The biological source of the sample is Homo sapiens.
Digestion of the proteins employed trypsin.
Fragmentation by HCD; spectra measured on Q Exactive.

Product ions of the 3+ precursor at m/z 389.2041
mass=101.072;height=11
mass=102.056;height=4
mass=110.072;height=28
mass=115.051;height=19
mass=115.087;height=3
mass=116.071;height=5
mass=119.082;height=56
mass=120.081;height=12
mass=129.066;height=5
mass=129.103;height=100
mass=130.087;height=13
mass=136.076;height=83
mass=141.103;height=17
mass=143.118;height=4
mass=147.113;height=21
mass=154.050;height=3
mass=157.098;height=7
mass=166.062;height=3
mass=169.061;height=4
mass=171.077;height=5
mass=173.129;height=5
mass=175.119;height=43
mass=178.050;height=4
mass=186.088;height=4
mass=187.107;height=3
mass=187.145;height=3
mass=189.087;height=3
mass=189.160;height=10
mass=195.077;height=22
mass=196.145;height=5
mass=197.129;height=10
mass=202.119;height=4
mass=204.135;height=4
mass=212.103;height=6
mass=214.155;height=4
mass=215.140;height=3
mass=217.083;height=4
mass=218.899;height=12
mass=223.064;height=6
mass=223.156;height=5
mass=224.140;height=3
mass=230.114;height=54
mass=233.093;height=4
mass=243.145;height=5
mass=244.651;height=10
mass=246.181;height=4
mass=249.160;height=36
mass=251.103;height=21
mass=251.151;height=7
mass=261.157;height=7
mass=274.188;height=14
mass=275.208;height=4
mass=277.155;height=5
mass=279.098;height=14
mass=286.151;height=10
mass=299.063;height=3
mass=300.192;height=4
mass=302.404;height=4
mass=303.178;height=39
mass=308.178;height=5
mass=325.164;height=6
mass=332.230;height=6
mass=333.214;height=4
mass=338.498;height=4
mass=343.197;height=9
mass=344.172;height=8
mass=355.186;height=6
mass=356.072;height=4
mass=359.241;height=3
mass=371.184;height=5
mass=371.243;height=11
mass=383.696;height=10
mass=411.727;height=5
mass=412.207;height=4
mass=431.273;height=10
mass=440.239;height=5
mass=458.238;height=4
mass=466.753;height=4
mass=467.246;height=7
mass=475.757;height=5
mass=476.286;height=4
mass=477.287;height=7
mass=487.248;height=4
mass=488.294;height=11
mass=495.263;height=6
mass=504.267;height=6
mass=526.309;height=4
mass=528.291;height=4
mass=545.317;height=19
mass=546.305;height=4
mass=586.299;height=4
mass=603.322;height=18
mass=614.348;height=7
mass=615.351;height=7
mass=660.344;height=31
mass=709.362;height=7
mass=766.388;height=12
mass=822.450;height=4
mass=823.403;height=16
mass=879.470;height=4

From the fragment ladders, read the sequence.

The uncharged mass of the precursor at m/z 389.2041 (3+) is 1164.590 Da.

In the y series, reading runs from the C-terminus and begins at water plus a proton (19.018):
y1 175.119: +156.101 = R
y2 303.178: +128.059 = Q
y? 545.317: +242.139 = possibly E + L/I, or K + N (order not shown)
y? 660.344: +115.027 = D
y? 823.403: +163.059 = Y
From the last y ion up to MH+: 342.19 = possibly R + W (order not shown)

b ions: N-terminus first, starting mass one proton (1.007):
b2 230.114: +229.107 = possibly Q + T (order not shown)
b3 343.197: +113.083 = L/I

Sequence with mass gaps: [229.107]LYD[242.139]QR. L stands for leucine or isoleucine, which have the same mass.

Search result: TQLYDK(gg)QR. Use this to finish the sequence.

Gap 229.107 -> TQ (229.106)
Gap 242.139 -> K(gg) (242.138)
The whole peptide comes to 1164.589 Da, against 1164.590 measured.

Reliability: firm, 99%
Fragment assignments: y1 (175.119), y2 (303.178), y3 (545.317), y4 (660.344), y5 (823.403), y5²⁺ (412.207), b2 (230.114), b3 (343.197), y2-NH3 (286.151), y3-NH3 (528.291), b2-H2O (212.103), a2 (202.119), immonium Q (101.072), immonium Y (136.076)